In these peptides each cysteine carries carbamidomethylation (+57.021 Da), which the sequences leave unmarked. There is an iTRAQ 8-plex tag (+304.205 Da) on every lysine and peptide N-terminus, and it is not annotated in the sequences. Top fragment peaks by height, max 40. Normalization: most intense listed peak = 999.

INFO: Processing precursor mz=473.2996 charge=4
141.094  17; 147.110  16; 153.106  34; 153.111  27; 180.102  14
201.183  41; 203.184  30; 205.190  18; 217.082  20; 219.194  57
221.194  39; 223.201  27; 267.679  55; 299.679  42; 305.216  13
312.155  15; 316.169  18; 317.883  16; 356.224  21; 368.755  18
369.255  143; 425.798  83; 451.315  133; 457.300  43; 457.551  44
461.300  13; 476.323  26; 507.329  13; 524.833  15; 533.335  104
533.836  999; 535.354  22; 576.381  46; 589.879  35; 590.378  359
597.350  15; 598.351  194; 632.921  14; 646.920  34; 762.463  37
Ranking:
#1 KITDLIM[Oxidation]K [almost certain, 99%]
Mods: oxidation on M7 | Calculated monoisotopic mass: 1889.1788 Da | Matched intensity: 76% | Order taken from the database: none
Assigned peaks:
141.094  17 unassigned; 147.110  16 unassigned; 153.106  34 unassigned; 153.111  27 unassigned; 180.102  14 unassigned
201.183  41 unassigned; 203.184  30 unassigned; 205.190  18 unassigned; 217.082  20 int TD; 219.194  57 unassigned
221.194  39 unassigned; 223.201  27 unassigned; 267.679  55 y2-CH4SO^2; 299.679  42 y2^2; 305.216  13 intact tag
312.155  15 unassigned; 316.169  18 unassigned; 317.883  16 unassigned; 356.224  21 y3^2; 368.755  18 unassigned
369.255  143 b1^2; 425.798  83 b2^2; 451.315  133 y1; 457.300  43 parent-CH4SO^4; 457.551  44 parent-CH4SO^4 isotope
461.300  13 unassigned; 476.323  26 b3^2; 507.329  13 unassigned; 524.833  15 b4-H2O^2; 533.335  104 unassigned
533.836  999 b4^2; 535.354  22 unassigned; 576.381  46 unassigned; 589.879  35 unassigned; 590.378  359 b5^2
597.350  15 unassigned; 598.351  194 y2; 632.921  14 unassigned; 646.920  34 b6^2; 762.463  37 unassigned

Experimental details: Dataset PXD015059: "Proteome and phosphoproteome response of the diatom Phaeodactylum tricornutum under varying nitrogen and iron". Taxonomy: Phaeodactylum tricornutum. The sample: material: cells; fraction: fraction 1. The experiment used LTQ Orbitrap Velos as its mass spectrometer.